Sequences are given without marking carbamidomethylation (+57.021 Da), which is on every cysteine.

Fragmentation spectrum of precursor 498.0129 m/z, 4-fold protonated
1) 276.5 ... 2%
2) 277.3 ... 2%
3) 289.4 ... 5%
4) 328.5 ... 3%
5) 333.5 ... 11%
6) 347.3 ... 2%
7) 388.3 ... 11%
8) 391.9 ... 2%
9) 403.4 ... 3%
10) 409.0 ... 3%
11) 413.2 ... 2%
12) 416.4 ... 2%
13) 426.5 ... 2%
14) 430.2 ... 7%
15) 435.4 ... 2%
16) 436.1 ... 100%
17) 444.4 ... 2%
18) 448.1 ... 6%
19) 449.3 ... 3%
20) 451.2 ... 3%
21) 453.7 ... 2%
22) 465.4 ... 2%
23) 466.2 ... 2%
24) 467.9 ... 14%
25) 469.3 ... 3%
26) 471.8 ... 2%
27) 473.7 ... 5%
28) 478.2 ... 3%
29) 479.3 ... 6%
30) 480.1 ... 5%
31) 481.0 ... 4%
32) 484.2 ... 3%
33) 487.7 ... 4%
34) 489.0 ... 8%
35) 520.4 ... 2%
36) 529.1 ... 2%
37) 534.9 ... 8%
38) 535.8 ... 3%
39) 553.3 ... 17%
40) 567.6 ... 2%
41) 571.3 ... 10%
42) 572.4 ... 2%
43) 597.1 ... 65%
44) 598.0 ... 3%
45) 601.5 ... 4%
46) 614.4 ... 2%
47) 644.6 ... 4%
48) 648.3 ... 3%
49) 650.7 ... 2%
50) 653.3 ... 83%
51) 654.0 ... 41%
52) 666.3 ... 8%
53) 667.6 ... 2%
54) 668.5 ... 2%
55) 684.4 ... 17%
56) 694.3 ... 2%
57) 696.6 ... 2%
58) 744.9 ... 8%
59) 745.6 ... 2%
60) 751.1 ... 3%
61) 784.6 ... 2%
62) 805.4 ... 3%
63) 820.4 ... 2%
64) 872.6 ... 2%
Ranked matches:
1. VTPSVSIPDDKYDALVNR | 99%
Modifications: none; Monoisotopic mass: 1988.0215 Da; Intensity explained: 56%; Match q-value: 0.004; Observed mass: 1988.022 Da; Order not shown by the fragments: V1-T2, P3-S6, P8-L15, V16-R18
Fragment annotation:
  436.1 y11+++
  653.3 y11++
  597.1 y16+++
  553.3 b6-H2O
  684.4 b7
  388.3 y3
  571.3 b6

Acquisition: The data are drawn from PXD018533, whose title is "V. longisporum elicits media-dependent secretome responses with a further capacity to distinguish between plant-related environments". Taxon: Verticillium longisporum. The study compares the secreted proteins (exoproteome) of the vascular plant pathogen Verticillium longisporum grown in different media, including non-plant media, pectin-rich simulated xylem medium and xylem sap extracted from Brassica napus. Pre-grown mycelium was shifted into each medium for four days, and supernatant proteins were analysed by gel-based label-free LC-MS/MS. Sample details: strain: Vl43; material: culture supernatant (exoproteome); medium: simulated xylem medium; time: 4 days in test medium after 4 days pre-culture. Enzymatic digestion was performed using trypsin. Instrument = LTQ Orbitrap Velos; fragmentation = CID. Expect fragment mass errors of up to 0.5 m/z.